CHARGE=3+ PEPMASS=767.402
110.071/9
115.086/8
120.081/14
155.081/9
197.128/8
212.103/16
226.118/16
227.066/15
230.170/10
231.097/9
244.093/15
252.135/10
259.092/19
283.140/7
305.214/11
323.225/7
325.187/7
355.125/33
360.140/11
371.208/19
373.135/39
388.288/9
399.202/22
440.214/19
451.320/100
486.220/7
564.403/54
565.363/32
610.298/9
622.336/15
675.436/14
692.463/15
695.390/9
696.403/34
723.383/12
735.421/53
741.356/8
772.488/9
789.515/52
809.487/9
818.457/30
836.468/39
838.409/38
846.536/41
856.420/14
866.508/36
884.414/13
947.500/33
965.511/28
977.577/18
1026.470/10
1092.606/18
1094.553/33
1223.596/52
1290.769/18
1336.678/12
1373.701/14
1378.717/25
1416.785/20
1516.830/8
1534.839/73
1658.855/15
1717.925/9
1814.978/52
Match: EDQLPPGFPNIDMGPQLK[TMTpro]
Estimated probability: 0.99
Other candidates: none close
PTMs: a TMTpro tag on K18; Formula: C97[13C]7H163N23[15N]2O31S; Explained intensity: 44%; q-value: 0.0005
Peaks accounted for: 120.081 [imm(F)] | 227.066 [b2-H2O] | 252.135 [PPG internal] | 283.140 [GPQ internal] | 305.214 [tag ion] | 325.187 [PNI internal] | 355.125 [b3-H2O] | 373.135 [b3] | 399.202 [PPGF internal] | 440.214 [PNID internal] | 451.320 [y1] | 486.220 [b4] | 564.403 [y2] | 610.298 [PPGFPN internal] | 675.436 [y3-NH3] | 692.463 [y3] | 772.488 [y4-NH3] | 789.515 [y4] | 846.536 [y5] | 856.420 [a8] | 884.414 [b8] | 977.577 [y6] | 1092.606 [y7] | 1416.785 [y10] | 1717.925 [y13] | 1814.978 [y14]

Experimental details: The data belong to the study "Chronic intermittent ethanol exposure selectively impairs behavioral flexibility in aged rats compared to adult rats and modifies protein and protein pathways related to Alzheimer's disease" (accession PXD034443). The specimen is from Rattus norvegicus. Digestion was done with trypsin. Instrument of acquisition: Q Exactive HF.